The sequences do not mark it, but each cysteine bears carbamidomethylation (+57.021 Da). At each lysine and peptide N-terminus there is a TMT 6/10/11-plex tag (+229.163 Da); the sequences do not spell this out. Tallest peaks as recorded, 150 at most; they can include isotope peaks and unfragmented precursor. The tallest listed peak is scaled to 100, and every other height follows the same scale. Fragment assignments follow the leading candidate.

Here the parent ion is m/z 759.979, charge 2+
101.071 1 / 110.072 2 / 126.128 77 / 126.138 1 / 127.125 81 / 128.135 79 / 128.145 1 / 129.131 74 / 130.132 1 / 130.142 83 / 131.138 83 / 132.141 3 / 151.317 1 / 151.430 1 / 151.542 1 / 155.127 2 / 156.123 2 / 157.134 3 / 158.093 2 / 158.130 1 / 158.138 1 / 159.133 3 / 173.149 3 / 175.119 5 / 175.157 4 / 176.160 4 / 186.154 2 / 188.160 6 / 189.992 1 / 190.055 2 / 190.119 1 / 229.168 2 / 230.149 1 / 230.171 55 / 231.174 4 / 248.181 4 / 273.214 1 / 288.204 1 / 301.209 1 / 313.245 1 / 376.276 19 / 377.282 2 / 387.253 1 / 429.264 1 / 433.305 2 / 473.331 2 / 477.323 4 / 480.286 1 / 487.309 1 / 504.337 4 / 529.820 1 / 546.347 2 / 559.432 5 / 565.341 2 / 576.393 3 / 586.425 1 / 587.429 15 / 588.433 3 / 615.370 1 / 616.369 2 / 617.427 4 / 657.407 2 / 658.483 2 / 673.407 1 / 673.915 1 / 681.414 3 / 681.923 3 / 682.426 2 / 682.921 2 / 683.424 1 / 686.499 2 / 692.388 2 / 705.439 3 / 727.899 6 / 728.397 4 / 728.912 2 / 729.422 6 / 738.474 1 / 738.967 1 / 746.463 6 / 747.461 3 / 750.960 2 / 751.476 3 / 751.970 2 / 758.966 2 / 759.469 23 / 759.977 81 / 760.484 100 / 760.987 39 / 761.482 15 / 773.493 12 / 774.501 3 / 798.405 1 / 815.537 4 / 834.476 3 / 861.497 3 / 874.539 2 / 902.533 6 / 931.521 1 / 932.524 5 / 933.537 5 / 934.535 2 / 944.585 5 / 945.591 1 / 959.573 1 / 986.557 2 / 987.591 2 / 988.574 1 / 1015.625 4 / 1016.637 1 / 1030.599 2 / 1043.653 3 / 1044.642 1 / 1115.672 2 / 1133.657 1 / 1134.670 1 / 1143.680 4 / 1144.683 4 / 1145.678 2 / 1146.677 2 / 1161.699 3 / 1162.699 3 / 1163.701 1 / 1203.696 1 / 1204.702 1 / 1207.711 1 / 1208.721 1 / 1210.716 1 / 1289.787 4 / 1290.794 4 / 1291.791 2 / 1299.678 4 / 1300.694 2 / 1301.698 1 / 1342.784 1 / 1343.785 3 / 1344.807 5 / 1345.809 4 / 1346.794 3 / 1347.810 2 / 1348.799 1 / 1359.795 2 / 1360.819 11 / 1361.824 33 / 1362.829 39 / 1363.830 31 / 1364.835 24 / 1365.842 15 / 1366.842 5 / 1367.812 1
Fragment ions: Q immonium at 101.071, tag reporter at 126.128, tag reporter at 127.125, tag reporter at 128.135, tag reporter at 129.131, tag reporter at 130.132, tag reporter at 130.142, tag reporter at 131.138, tag reporter isotope at 132.141, intact tag at 230.171, intact tag isotope at 231.174, y1 at 376.276, y1 isotope at 377.282, y2-NH3 at 487.309, y2 at 504.337, a1 at 559.432, b1 at 587.429, b1 isotope at 588.433, y3 at 617.427, y4 at 746.463, y4 isotope at 747.461, parent-H2O++ at 750.960, parent-NH3++ at 751.476, parent++ at 759.977, parent++ isotope at 760.484, parent++ 2nd isotope at 760.987, parent++ 3rd isotope at 761.482, b3 at 773.493, b3 isotope at 774.501, y5 at 861.497, a4 at 874.539, b4 at 902.533, y6 at 932.524, b5 at 1015.625, b5 isotope at 1016.637, b6 at 1143.680, b6 isotope at 1144.683, b6 2nd isotope at 1145.678, b6 3rd isotope at 1146.677
Candidates:
- KADELQK - 0.98
Monoisotopic mass: 1517.9386 Da
Intensity explained: 69%
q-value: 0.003
Protein: Nucleobindin-2 (NUCB2, P80303)
Position in protein: 364-370
Species: Homo sapiens
Measured neutral mass: 1517.943 Da

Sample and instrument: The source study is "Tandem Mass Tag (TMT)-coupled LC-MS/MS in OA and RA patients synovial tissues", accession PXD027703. In terms of species, the sample is from Homo sapiens. The sample: run type: fraction series; material: synovial tissue; mixed groups: rheumatoid arthritis pools and osteoarthritis pools; extract: high pH reversed-phase peptide fraction. Proteolysis was carried out with trypsin. Tandem mass spectra were obtained on Q Exactive by means of HCD fragmentation.